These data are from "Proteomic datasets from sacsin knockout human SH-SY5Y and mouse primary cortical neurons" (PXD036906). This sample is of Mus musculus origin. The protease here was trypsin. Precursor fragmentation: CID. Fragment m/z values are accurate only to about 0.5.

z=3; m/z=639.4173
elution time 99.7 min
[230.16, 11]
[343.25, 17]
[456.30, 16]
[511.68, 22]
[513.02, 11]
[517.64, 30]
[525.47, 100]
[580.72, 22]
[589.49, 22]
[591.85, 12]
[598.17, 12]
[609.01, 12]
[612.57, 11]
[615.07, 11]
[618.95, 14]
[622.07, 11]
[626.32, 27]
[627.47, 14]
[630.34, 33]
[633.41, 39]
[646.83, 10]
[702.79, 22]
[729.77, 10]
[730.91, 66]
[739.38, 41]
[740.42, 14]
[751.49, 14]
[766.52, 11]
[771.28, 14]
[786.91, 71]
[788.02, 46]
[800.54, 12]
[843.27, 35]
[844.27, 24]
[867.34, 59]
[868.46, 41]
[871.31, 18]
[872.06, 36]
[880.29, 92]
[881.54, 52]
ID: [TMT6plex]-LLGLLPGRPGLAALLGR [secure]
Modified residues: a TMT 6/10/11-plex tag on the N-terminus
Theoretical neutral mass: 1915.2298 Da
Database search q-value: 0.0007
Measured neutral mass: 1915.230 Da
Residues the ladder does not order: P6-R8, P9-A13
What each peak is:
[230.16, 11] [unknown]
[343.25, 17] [b(1)]
[456.30, 16] [b(2)]
[511.68, 22] [unknown]
[513.02, 11] [unknown]
[517.64, 30] [unknown]
[525.47, 100] [b(8)++ or y(16)+++]
[580.72, 22] [unknown]
[589.49, 22] [y(12)++]
[591.85, 12] [unknown]
[598.17, 12] [unknown]
[609.01, 12] [unknown]
[612.57, 11] [unknown]
[615.07, 11] [unknown]
[618.95, 14] [unknown]
[622.07, 11] [unknown]
[626.32, 27] [b(4)]
[627.47, 14] [b(4) 13C]
[630.34, 33] [unknown]
[633.41, 39] [precursor-H2O+++]
[646.83, 10] [unknown]
[702.79, 22] [y(14)++]
[729.77, 10] [b(13)++]
[730.91, 66] [y(15)++]
[739.38, 41] [b(5)]
[740.42, 14] [b(5) 13C]
[751.49, 14] [unknown]
[766.52, 11] [unknown]
[771.28, 14] [unknown]
[786.91, 71] [b(14)++]
[788.02, 46] [unknown]
[800.54, 12] [unknown]
[843.27, 35] [b(15)++]
[844.27, 24] [unknown]
[867.34, 59] [y(9)]
[868.46, 41] [y(9) 13C]
[871.31, 18] [unknown]
[872.06, 36] [b(16)++]
[880.29, 92] [unknown]
[881.54, 52] [unknown]